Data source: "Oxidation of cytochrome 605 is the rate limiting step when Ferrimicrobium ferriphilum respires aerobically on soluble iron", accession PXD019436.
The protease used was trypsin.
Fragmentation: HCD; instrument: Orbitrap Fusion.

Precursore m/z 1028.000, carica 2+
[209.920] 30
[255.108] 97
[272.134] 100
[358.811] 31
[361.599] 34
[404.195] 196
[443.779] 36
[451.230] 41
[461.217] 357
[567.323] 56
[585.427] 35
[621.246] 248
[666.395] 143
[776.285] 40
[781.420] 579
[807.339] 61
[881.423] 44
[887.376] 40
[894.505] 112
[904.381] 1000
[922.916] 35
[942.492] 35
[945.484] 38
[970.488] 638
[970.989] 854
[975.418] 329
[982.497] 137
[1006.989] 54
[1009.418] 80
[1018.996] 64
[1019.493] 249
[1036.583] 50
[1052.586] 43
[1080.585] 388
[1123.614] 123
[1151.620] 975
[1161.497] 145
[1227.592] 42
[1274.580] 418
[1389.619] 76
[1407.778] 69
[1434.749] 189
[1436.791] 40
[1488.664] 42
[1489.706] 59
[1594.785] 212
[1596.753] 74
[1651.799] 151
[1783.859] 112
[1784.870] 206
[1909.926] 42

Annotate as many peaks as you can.
  255.108 b2-NH3
  272.134 b2
  404.195 y3
  451.230 b4-NH3
  461.217 y4
  567.323 b5
  621.246 y5
  666.395 b6
  781.420 b7
  894.505 b8
  904.381 y7
  970.488 y16 2+
  970.989 y16 2+ iso1
  975.418 y8
  1018.996 precursor-H2O 2+
  1019.493 precursor-NH3 2+
  1052.586 a9
  1080.585 b9
  1151.620 b10
  1161.497 y9
  1274.580 y10
  1389.619 y11
  1434.749 b12
  1488.664 y12
  1594.785 b13
  1651.799 b14
  1783.859 y15
  1784.870 y15 iso1

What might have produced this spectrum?
DRPVVVDLWAPWC[+57.0215]GPC[+57.0215]K (confidence 99%)

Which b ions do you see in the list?
b2, b5, b6, b7, b8, b9, b10, b12, b13 and b14.

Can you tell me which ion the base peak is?
m/z: 904.381 | Ion: y7 | Description: the last 7 residues (PWCGPCK), charge 1+